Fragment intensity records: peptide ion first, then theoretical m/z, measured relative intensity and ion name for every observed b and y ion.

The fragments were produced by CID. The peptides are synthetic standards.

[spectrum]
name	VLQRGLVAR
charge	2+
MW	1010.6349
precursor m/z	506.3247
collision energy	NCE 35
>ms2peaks
	175.119	46 (y1)
	213.160	10 (b2)
	246.156	13 (y2)
	249.163	1 (b4++)
	258.169	1 (y5++)
	277.674	1 (b5++)
	334.216	1 (b6++)
	336.219	7 (y6++)
	341.218	7 (b3)
	345.224	17 (y3)
	383.750	3 (b7++)
	400.248	17 (y7++)
	419.269	2 (b8++)
	456.791	14 (y8++)
	458.309	10 (y4)
	497.319	100 (b4)
	515.330	76 (y5)
	554.341	7 (b5)
	667.425	27 (b6)
	671.431	3 (y6)
	766.493	62 (b7)
	799.490	2 (y7)
	837.531	92 (b8)
	912.574	1 (y8)

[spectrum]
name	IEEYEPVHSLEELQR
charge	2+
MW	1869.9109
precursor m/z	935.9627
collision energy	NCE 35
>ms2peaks
	303.178	1 (y2)
	372.177	5 (b3)
	416.262	5 (y3)
	437.735	1 (y7++)
	499.235	1 (b8++)
	506.265	5 (y8++)
	535.240	4 (b4)
	545.304	9 (y4)
	555.799	1 (y9++)
	599.293	1 (b10++)
	604.325	15 (y10++)
	663.814	1 (b11++)
	664.282	4 (b5)
	674.347	8 (y5)
	728.336	1 (b12++)
	750.378	15 (y12++)
	761.335	1 (b6)
	784.878	1 (b13++)
	787.431	11 (y6)
	814.899	24 (y13++)
	860.404	4 (b7)
	874.463	35 (y7)
	879.421	7 (y14++)
	997.463	12 (b8)
	1011.522	33 (y8)
	1084.495	5 (b9)
	1110.590	5 (y9)
	1197.579	3 (b10)
	1207.643	100 (y10)
	1326.621	6 (b11)
	1336.686	11 (y11)
	1455.664	4 (b12)
	1499.749	3 (y12)
	1568.748	2 (b13)
	1628.792	2 (y13)
	1696.807	3 (b14)

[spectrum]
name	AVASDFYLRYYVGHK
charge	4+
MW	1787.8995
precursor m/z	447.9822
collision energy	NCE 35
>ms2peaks
	147.113	1 (y1)
	147.425	1 (y4+++)
	171.100	5 (y3++)
	171.113	5 (b2)
	220.634	1 (y4++)
	242.150	1 (b3)
	256.134	1 (y6+++)
	284.172	1 (y2)
	302.166	1 (y5++)
	308.168	1 (y7+++)
	329.182	1 (b4)
	341.193	1 (y3)
	345.863	1 (y8+++)
	383.698	1 (y6++)
	400.217	1 (y9+++)
	440.262	1 (y4)
	461.748	1 (y7++)
	487.582	1 (y11+++)
	512.267	1 (b9++)
	516.593	5 (y12+++)
	518.290	2 (y8++)
	540.272	100 (y13+++)
	548.272	1 (b14+++)
	573.295	2 (y14+++)
	591.277	1 (b6)
	593.798	1 (b10++)
	599.822	2 (y9++)
	603.325	1 (y5)
	673.356	1 (y10++)
	675.330	1 (b11++)
	730.870	2 (y11++)
	754.341	1 (b7)
	766.388	1 (y6)
	774.386	1 (y12++)
	1023.526	1 (b9)
	1186.589	1 (b10)

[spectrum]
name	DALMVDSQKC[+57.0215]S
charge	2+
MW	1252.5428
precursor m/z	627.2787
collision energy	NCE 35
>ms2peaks
	187.071	2 (b2)
	266.081	6 (y2)
	300.155	7 (b3)
	305.137	1 (y5++)
	394.175	5 (y3)
	412.184	2 (y7++)
	431.196	7 (b4)
	494.742	4 (b9++)
	522.234	7 (y4)
	530.264	13 (b5)
	534.247	8 (y9++)
	569.765	11 (y10++)
	574.757	100 (b10++)
	609.266	56 (y5)
	645.291	2 (b6)
	724.293	12 (y6)
	732.323	3 (b7)
	823.361	13 (y7)
	860.382	6 (b8)
	954.402	4 (y8)
	988.477	11 (b9)
	1067.486	1 (y9)
	1138.523	1 (y10)
	1148.507	1 (b10)

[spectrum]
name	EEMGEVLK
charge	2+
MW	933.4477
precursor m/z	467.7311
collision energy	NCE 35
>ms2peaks
	147.113	18 (y1)
	259.092	4 (b2)
	260.197	29 (y2)
	338.689	58 (y6++)
	359.265	89 (y3)
	390.133	1 (b3)
	403.210	1 (y7++)
	447.154	1 (b4)
	488.308	15 (y4)
	545.329	100 (y5)
	576.197	1 (b5)
	675.265	2 (b6)
	676.370	40 (y6)
	788.349	6 (b7)
	805.412	1 (y7)

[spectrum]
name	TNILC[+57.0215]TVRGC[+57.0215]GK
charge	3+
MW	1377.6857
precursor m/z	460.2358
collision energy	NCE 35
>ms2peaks
	147.113	1 (y1)
	204.134	1 (y2)
	211.097	1 (y4++)
	216.098	21 (b2)
	289.147	1 (y5++)
	329.182	9 (b3)
	338.682	1 (y6++)
	364.165	1 (y3)
	389.205	5 (y7++)
	421.186	1 (y4)
	442.266	10 (b4)
	469.221	36 (y8++)
	508.271	1 (b9++)
	525.763	78 (y9++)
	582.305	100 (y10++)
	602.297	1 (b5)
	639.326	8 (y11++)
	676.356	1 (y6)
	703.344	1 (b6)
	777.404	1 (y7)
	802.413	1 (b7)
	937.434	1 (y8)
	1050.518	1 (y9)

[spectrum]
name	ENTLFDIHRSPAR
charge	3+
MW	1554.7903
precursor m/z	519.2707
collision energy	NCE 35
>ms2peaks
	172.108	1 (y3++)
	175.119	2 (y1)
	244.093	3 (b2)
	246.156	2 (y2)
	293.675	10 (y5++)
	343.209	5 (y3)
	345.140	3 (b3)
	362.204	13 (y6++)
	418.746	31 (y7++)
	430.241	9 (y4)
	458.225	2 (b4)
	476.260	79 (y8++)
	485.735	2 (b8++)
	549.794	100 (y9++)
	563.786	2 (b9++)
	586.342	1 (y5)
	605.293	1 (b5)
	606.336	44 (y10++)
	607.302	8 (b10++)
	655.828	36 (b11++)
	656.860	30 (y11++)
	691.347	4 (b12++)
	713.881	9 (y12++)
	720.320	4 (b6)
	833.404	1 (b7)
	836.485	4 (y7)
	951.512	1 (y8)
	970.463	1 (b8)
	1098.580	1 (y9)
	1211.664	1 (y10)
	1213.596	1 (b10)
	1310.649	1 (b11)

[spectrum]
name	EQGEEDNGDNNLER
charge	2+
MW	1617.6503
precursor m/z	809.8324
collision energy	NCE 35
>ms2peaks
	258.108	5 (b2)
	304.162	58 (y2)
	315.130	3 (b3)
	409.194	13 (y7++)
	417.246	44 (y3)
	444.173	6 (b4)
	466.215	1 (y8++)
	531.289	48 (y4)
	573.215	7 (b5)
	588.250	7 (y10++)
	645.331	86 (y5)
	681.282	43 (y12++)
	688.242	17 (b6)
	745.311	24 (y13++)
	760.358	44 (y6)
	802.285	3 (b7)
	817.380	96 (y7)
	859.306	3 (b8)
	931.423	74 (y8)
	974.333	15 (b9)
	1046.450	100 (y9)
	1088.376	3 (b10)
	1175.492	70 (y10)
	1202.419	6 (b11)
	1304.535	5 (y11)
	1315.503	8 (b12)
	1361.556	40 (y12)
	1444.546	11 (b13)

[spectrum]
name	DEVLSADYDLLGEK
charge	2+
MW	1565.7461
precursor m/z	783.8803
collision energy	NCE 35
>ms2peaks
	245.077	12 (b2)
	276.155	1 (y2)
	333.177	13 (y3)
	344.145	27 (b3)
	419.221	1 (y7++)
	446.261	6 (y4)
	457.229	17 (b4)
	512.253	1 (y9++)
	544.261	11 (b5)
	555.769	1 (y10++)
	559.345	5 (y5)
	612.311	4 (y11++)
	615.298	7 (b6)
	661.846	19 (y12++)
	674.372	15 (y6)
	726.367	1 (y13++)
	730.325	8 (b7)
	837.435	18 (y7)
	893.389	7 (b8)
	952.462	47 (y8)
	1008.416	3 (b9)
	1023.499	47 (y9)
	1110.531	100 (y10)
	1121.500	7 (b10)
	1223.615	46 (y11)
	1234.584	18 (b11)
	1291.605	2 (b12)
	1322.684	5 (y12)
	1420.648	7 (b13)

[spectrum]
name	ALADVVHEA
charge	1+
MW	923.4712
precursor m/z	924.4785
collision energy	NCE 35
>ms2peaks
	356.156	22 (y3)
	371.193	1 (b4)
	455.225	9 (y4)
	470.261	4 (b5)
	554.293	6 (y5)
	569.329	7 (b6)
	669.320	4 (y6)
	706.388	44 (b7)
	740.357	5 (y7)
	835.431	100 (b8)
	853.441	2 (y8)

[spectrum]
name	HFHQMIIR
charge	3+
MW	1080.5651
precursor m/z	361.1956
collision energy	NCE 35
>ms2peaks
	143.071	1 (b2++)
	144.605	1 (y2++)
	175.119	23 (y1)
	201.147	3 (y3++)
	211.600	21 (b3++)
	266.667	4 (y4++)
	275.630	100 (b4++)
	285.135	20 (b2)
	288.203	37 (y2)
	330.697	15 (y5++)
	341.150	32 (b5++)
	397.692	11 (b6++)
	399.226	6 (y6++)
	401.287	75 (y3)
	422.194	29 (b3)
	454.234	3 (b7++)
	472.760	20 (y7++)
	532.328	47 (y4)
	550.252	14 (b4)
	660.386	9 (y5)
	681.293	4 (b5)
	794.377	1 (b6)
	797.445	1 (y6)
	907.461	1 (b7)